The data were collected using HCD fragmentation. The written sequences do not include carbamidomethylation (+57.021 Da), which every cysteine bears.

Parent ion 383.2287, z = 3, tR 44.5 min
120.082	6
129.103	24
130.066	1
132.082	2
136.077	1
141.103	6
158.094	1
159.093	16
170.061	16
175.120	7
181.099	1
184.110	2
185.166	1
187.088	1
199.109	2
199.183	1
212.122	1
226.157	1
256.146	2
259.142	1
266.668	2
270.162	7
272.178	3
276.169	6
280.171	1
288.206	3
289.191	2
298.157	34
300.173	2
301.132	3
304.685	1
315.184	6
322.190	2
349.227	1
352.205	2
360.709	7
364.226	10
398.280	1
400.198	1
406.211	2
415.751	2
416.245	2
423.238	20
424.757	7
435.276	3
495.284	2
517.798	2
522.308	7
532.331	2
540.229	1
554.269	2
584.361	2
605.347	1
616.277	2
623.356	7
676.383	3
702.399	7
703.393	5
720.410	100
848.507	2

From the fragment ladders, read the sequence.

In neutral form, the 3+ precursor at m/z 383.2287 has a mass of 1146.664 Da.

Stepping through the y ions from the C-terminus, beginning from water plus a proton (19.018):
y1 175.120: +156.102 = R
y2 276.169: +101.049 = T
y3 423.238: +147.069 = F
y4 522.308: +99.070 = V
y5 623.356: +101.048 = T
y6 720.410: +97.054 = P
y7 848.507: +128.097 = K
Gap between the last y ion and the whole peptide (MH+): 299.16 = maybe L/I + W; order not shown

Together the steps give [299.16 Da]KPTVFTR, with each open stretch written as its mass.

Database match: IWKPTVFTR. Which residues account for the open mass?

IW weighs 299.163, for the gap of 299.16.
Total: 1146.655 Da calculated, 1146.664 Da from the precursor.

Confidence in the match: 0.99
Peak assignments: 175.12 is y1, 276.17 is y2, 423.24 is y3, 212.12 is y3^2+, 522.31 is y4, 623.36 is y5, 720.41 is y6, 360.71 is y6^2+, 848.51 is y7, 424.76 is y7^2+, 517.80 is y8^2+, 300.17 is b2, 158.09 is y1-17, 259.14 is y2-17, 406.21 is y3-17, 605.35 is y5-18, 702.40 is y6-18, 415.75 is y7-18^2+, 416.25 is y7-17^2+, 304.69 is b5-18^2+, 272.18 is a2, 181.10 is internal PT-18, 199.11 is internal PT, 226.16 is internal KP, 315.18 is internal WK, 120.08 is imm(F), 159.09 is imm(W)